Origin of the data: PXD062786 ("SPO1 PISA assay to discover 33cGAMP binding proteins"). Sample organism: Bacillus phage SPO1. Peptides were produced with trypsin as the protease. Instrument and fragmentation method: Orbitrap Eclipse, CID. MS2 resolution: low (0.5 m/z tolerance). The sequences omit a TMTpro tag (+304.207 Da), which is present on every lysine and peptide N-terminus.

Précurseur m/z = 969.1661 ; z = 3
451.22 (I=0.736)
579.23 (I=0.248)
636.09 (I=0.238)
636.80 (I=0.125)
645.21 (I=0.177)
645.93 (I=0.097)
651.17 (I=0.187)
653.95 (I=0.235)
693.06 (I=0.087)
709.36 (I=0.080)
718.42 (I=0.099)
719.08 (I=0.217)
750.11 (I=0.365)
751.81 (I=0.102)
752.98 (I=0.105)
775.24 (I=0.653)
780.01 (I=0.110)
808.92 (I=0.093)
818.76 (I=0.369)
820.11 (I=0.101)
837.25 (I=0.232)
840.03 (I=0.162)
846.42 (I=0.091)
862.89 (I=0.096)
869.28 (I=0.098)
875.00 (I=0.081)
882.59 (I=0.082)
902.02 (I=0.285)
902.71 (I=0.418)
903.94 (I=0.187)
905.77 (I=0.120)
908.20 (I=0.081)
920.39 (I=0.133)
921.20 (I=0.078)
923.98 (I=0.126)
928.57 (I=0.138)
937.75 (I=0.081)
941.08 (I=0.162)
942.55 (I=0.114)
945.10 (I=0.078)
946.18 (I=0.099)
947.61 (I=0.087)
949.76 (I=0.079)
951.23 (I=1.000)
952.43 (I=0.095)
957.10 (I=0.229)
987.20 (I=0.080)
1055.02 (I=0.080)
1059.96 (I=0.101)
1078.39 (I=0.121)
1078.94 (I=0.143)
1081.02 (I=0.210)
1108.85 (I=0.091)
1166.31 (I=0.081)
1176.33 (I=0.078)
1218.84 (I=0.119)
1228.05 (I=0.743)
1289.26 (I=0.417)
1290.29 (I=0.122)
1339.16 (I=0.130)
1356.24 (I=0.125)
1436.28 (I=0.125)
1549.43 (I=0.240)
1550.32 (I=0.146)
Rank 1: IDIEQDGTIFISSTDESGNQK
Estimated confidence: very strong, 99%
Calculated monoisotopic mass: 2904.4850 Da | Precursor error: -2.9 ppm | Matched intensity: 37% | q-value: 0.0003 | Precursor neutral mass: 2904.476 Da
Peaks accounted for: 451.22 is y1 | 579.23 is y2 | 693.06 is y3 | 719.08 is b10²⁺ | 750.11 is y4 | 775.24 is b4 or b11²⁺ | 808.92 is y12²⁺ | 818.76 is b12²⁺ | 837.25 is y5 | 1078.39 is b17²⁺ | 1176.33 is b8 | 1228.05 is b20²⁺ | 1289.26 is b9 | 1290.29 is b9 13C